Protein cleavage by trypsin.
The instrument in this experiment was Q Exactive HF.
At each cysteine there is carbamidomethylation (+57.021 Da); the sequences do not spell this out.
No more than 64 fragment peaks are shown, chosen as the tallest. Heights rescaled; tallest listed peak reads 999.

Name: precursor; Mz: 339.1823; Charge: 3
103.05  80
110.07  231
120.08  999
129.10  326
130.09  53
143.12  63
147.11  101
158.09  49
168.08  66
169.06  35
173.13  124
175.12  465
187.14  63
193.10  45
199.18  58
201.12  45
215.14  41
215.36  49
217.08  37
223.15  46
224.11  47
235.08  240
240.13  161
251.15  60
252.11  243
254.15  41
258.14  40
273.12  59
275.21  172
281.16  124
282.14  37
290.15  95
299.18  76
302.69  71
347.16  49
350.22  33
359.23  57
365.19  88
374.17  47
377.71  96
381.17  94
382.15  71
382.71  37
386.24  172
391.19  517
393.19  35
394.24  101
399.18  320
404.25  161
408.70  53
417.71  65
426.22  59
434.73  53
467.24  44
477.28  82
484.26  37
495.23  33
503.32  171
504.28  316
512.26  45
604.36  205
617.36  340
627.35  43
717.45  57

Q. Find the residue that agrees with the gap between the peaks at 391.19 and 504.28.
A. The difference is 113.09, which corresponds to leucine or isoleucine (L/I), residue mass 113.08.

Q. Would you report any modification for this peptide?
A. Nope.

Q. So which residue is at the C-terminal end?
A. R (arginine).

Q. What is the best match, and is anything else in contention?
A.
* FNHLITDR: almost certain

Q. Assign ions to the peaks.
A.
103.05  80 [?]
110.07  231 [imm. H]
120.08  999 [imm. F]
129.10  326 [?]
130.09  53 [?]
143.12  63 [?]
147.11  101 [?]
158.09  49 [y1-NH3]
168.08  66 [?]
169.06  35 [?]
173.13  124 [?]
175.12  465 [y1]
187.14  63 [int. IT-CO]
193.10  45 [?]
199.18  58 [?]
201.12  45 [?]
215.14  41 [int. IT]
215.36  49 [?]
217.08  37 [int. TD]
223.15  46 [int. HL-CO]
224.11  47 [int. NH-CO]
235.08  240 [?]
240.13  161 [?]
251.15  60 [int. HL]
252.11  243 [int. NH]
254.15  41 [?]
258.14  40 [?]
273.12  59 [y2-NH3]
275.21  172 [?]
281.16  124 [?]
282.14  37 [?]
290.15  95 [y2]
299.18  76 [?]
302.69  71 [?]
347.16  49 [?]
350.22  33 [?]
359.23  57 [?]
365.19  88 [int. NHL]
374.17  47 [y3-NH3]
377.71  96 [y6 2+]
381.17  94 [b3-H2O]
382.15  71 [b3-NH3]
382.71  37 [?]
386.24  172 [?]
391.19  517 [y3]
393.19  35 [?]
394.24  101 [?]
399.18  320 [b3]
404.25  161 [?]
408.70  53 [?]
417.71  65 [?]
426.22  59 [y7-NH3 2+]
434.73  53 [y7 2+]
467.24  44 [?]
477.28  82 [?]
484.26  37 [a4]
495.23  33 [b4-NH3]
503.32  171 [?]
504.28  316 [y4]
512.26  45 [b4]
604.36  205 [?]
617.36  340 [y5]
627.35  43 [?]
717.45  57 [?]

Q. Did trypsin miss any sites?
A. No site was missed.

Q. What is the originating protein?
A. 6,7-dimethyl-8-ribityllumazine synthase (ribH, B9L729, Nautilia profundicola), residues 23 to 30.

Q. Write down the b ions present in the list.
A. b3 and b4.

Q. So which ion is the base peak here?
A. That peak, m/z 120.08, is imm. F: the immonium ion of phenylalanine.